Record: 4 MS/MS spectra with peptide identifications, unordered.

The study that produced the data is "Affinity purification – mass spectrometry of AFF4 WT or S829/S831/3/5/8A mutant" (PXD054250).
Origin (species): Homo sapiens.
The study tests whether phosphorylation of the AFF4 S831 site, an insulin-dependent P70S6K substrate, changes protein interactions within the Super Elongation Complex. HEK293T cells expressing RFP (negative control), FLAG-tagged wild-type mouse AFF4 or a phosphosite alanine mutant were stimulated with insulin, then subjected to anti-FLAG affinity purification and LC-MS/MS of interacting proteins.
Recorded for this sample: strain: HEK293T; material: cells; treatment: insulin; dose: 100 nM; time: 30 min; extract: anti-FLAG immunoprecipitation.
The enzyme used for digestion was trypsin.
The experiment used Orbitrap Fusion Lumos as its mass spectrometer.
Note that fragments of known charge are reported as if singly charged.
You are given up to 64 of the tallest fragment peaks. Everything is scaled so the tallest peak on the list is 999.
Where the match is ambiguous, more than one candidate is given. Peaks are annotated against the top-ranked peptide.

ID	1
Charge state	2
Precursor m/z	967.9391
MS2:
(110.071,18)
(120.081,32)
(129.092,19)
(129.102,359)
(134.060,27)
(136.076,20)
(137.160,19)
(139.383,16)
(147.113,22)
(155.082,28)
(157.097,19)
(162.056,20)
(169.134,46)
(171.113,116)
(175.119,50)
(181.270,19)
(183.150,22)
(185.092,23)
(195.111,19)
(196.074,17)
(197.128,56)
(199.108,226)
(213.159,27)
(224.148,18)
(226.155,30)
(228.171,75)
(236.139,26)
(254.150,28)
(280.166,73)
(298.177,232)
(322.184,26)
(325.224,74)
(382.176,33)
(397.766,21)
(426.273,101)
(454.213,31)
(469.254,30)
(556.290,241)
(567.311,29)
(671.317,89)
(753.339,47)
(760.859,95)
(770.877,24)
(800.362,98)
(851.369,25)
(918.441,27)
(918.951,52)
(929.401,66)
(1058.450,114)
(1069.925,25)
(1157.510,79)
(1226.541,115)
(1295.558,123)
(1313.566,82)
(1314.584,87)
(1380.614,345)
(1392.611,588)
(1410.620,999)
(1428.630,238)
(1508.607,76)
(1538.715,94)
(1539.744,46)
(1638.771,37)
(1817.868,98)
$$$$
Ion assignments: y1 +R = 175.119, y2 +F = 322.184, y3 +F = 469.254, y4 +S = 556.290, y5 +D = 671.317, y6 +E = 800.362, y7 +E = 929.401, y8 +E = 1058.450, y9 +V = 1157.510, y12 +PSS[Phospho] = 1508.607, b2 +TP = 199.108, b3 +V = 298.177, b4 +K = 426.273, y10-H3PO4 = 1226.541, y11-H3PO4 = 1313.566, y12-H3PO4 = 1410.620, y13-H3PO4 = 1538.715, b3-H2O = 280.166, a2 = 171.113, prec-H3PO4 2+ = 918.441, internal PS-CO = 157.097, internal PV-CO = 169.134, internal PS = 185.092, internal PV = 197.128, internal KP = 226.155, internal VK = 228.171, internal PVK = 325.224, internal SFF = 382.176, imm F = 120.081, prec-H3PO4 2+ isotope = 918.951
Call: TPVKPSS[Phospho]VEEEDSFFR isolated at M+1
Confidence: 90%
Close rivals: TPVKPS[Phospho]SVEEEDSFFR isolated at M+1 10%
The site of the modification is ambiguous.
Molecular formula: C82H125N20O32P
Bond coverage: 12 of 15
Precursor neutral mass: 1933.864 Da (M+1 peak)

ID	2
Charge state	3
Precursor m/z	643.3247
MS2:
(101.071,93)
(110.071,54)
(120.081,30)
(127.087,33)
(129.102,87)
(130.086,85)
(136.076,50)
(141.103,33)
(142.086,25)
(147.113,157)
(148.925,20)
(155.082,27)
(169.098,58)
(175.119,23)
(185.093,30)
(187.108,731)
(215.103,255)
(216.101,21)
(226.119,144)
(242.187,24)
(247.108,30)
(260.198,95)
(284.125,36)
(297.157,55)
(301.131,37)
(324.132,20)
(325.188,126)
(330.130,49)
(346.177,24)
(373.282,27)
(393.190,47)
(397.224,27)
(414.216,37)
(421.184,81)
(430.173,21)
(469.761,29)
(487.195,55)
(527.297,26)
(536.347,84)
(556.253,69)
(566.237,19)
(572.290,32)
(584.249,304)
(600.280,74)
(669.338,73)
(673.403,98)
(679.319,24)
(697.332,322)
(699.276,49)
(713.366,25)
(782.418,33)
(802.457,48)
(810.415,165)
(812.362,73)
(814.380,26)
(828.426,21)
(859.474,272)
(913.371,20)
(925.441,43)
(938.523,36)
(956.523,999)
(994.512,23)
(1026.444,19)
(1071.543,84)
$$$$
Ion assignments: y1 +K = 147.113, y3 +PY[Phospho] = 487.195, y4 +P = 584.249, y5 +L = 697.332, y6 +D = 812.362, y7 +L = 925.441, b4 = 325.188, y1-H2O = 129.102, y1-NH3 = 130.086, y4-H2O = 566.237, a2 = 101.071, imm Y = 136.076
Call: GAVPWYTINLDLPPY[Phospho]K isolated at M+1
Confidence: 85%
Close rivals: n/a
Molecular formula: C90H132N19O26P
Bond coverage: 7 of 15
Precursor neutral mass: 1926.952 Da (M+1 peak)

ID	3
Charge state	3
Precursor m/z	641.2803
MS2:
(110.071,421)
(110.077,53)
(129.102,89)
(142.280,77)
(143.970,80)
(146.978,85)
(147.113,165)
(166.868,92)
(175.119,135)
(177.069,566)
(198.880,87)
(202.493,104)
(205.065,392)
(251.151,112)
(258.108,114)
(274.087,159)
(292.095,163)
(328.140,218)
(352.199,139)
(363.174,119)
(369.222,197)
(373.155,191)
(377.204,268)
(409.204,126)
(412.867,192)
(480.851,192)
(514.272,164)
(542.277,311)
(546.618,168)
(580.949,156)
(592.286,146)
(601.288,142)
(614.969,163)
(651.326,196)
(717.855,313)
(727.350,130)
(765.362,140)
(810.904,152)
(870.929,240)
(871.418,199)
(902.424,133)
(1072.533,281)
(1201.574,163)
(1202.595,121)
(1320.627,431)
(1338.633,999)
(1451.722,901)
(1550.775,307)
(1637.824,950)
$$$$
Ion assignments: y1 +K = 147.113, y3 +TE = 377.204, y4 +H = 514.272, y5 +H = 651.326, y6 +N = 765.362, y7 +H = 902.424, y9 +GL = 1072.533, y10 +E = 1201.574, y10 2+ = 601.288, y11 +H = 1338.633, y12 +L = 1451.722, y13 +V = 1550.775, b2 +TC = 205.065, y1-H2O = 129.102, y10-H2O 2+ = 592.286, y11-H2O = 1320.627, y12-NH3 2+ = 717.855, b3-H3PO4 = 274.087, b4-H3PO4 = 373.155, a2 = 177.069, internal LH = 251.151, imm H = 110.071
Call: TCS[+79.9663]VLHEGLHNHHTEK
Confidence: 85%
Close rivals: n/a
Precursor neutral mass: 1920.819 Da

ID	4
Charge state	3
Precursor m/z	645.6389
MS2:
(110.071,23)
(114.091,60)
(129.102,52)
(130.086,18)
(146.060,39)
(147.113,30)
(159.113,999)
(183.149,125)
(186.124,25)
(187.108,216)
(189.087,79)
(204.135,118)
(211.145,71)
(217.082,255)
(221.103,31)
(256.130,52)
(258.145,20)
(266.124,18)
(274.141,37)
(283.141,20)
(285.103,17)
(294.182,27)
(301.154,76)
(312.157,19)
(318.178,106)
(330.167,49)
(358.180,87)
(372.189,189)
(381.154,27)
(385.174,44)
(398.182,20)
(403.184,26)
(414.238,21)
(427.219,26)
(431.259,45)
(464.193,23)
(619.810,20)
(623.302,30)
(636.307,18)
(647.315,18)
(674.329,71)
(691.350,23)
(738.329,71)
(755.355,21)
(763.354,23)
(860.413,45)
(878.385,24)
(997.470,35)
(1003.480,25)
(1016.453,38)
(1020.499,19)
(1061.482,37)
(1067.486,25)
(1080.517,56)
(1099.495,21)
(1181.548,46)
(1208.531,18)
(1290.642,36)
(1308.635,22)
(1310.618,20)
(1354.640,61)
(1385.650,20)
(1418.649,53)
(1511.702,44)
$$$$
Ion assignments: y1 +K = 147.113, y2 +G = 204.135, y3 +N = 318.178, y4 +L = 431.259, y7 +QDW = 860.413, y8 +H = 997.470, b2 +SV = 187.108, y1-H2O = 129.102, y1-NH3 = 130.086, y2-H2O = 186.124, y3-NH3 = 301.154, y4-NH3 = 414.238, y6-NH3 2+ = 358.180, b3-H3PO4 = 256.130, b4-H3PO4 = 385.174, a2 = 159.113, internal LP-CO = 183.149, internal LP = 211.145, internal HQ = 266.124, internal HQD = 381.154, imm H = 110.071
Call: SVS[Phospho]ELPIMHQDWLNGK isolated at M+1
Confidence: 85%
Close rivals: n/a
Molecular formula: C82H129N22O28PS
Bond coverage: 7 of 15
Precursor neutral mass: 1933.895 Da (M+1 peak)